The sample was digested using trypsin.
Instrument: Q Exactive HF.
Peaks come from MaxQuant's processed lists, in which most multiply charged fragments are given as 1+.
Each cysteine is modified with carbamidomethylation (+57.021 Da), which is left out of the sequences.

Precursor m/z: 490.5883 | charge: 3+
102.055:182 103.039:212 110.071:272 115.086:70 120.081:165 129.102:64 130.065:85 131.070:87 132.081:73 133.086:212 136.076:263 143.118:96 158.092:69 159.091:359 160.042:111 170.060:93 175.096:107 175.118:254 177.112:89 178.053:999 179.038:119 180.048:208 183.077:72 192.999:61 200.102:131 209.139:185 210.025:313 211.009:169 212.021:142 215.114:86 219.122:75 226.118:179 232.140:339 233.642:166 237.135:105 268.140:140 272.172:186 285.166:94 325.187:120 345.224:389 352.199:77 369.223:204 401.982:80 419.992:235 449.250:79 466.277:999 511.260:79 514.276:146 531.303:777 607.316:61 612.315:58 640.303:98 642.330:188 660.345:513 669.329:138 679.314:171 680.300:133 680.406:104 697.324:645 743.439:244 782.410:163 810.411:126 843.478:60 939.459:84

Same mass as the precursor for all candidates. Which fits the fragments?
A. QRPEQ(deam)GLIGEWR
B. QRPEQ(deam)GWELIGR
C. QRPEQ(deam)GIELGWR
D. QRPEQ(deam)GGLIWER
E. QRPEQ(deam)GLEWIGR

E, that is, QRPEQ(deam)GLEWIGR.

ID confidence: 99%
Interpreted peaks: Imm-E (102.055) | y1-NH3 (158.092) | Imm-W (159.091) | y1 (175.118) | y2-NH3 (215.114) | y2 (232.140) | b2-NH3 (268.140) | b2 (285.166) | y3 (345.224) | b4 (511.260) | y4-NH3 (514.276) | y4 (531.303) | b5 (640.303) | y5-H2O (642.330) | y5 (660.345) | a6 (669.329) | b6-H2O (679.314) | b6-NH3 (680.300) | b6 (697.324) | a7 (782.410) | b7 (810.411) | b8 (939.459)